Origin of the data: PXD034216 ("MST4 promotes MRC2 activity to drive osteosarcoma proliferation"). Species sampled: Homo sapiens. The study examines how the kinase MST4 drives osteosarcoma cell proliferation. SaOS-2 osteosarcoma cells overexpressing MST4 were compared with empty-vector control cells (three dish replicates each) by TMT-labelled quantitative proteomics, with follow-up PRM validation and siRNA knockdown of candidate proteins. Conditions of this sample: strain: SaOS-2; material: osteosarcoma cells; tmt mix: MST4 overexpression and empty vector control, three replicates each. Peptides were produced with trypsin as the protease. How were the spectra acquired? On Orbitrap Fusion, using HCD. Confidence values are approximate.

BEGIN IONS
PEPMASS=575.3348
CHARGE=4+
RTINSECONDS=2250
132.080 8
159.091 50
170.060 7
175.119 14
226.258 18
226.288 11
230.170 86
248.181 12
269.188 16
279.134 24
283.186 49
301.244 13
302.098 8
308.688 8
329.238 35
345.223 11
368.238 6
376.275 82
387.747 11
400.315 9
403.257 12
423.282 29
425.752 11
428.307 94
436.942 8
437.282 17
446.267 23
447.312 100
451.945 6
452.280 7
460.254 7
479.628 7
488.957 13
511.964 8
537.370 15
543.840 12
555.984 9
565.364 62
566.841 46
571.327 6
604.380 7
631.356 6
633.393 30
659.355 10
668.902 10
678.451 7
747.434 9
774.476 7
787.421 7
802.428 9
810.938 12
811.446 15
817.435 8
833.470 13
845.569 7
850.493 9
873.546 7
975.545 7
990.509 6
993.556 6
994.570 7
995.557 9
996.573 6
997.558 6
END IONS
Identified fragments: y(1) at 376.275 | y(2) at 447.312 | y(3) at 633.393 | y(4) at 747.434 | y(10)++ at 810.938 | b(1) at 329.238 | b(2) at 428.307 | b(3) at 565.364 | b(3)++ at 283.186 | b(4) at 678.451 | b(5)++ at 368.238 | b(6) at 850.493 | b(6)++ at 425.752 | b(7)++ at 604.380 | b(7)+++ at 403.257 | b(8)++ at 668.902 | b(8)+++ at 446.267 | b(9)+++ at 488.957 | b(11)++ at 833.470 | b(11)+++ at 555.984 | y(3)-NH3++ at 308.688 | y(5)-NH3 at 817.435 | y(10)-NH3++ at 802.428 | a(1) at 301.244 | a(2) at 400.315 | a(3) at 537.370 | int GDK(tmt)E at 659.355 | imm. W at 159.091 | whole tag at 230.170 | y(10)++ isotope at 811.446
Rank 1: (tmt)-VVHLGDK(tmt)EQSNWAK(tmt), firm
PTMs: a TMT 6/10/11-plex tag on the N-terminus, a TMT 6/10/11-plex tag on K7 and a TMT 6/10/11-plex tag on K14; Chemical formula: C95[13C]12H171N24[15N]3O28; Error: +0.0 ppm; Bond coverage: 13 of 13; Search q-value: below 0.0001; Observed mass: 2297.310 Da; Residues the ladder does not order: none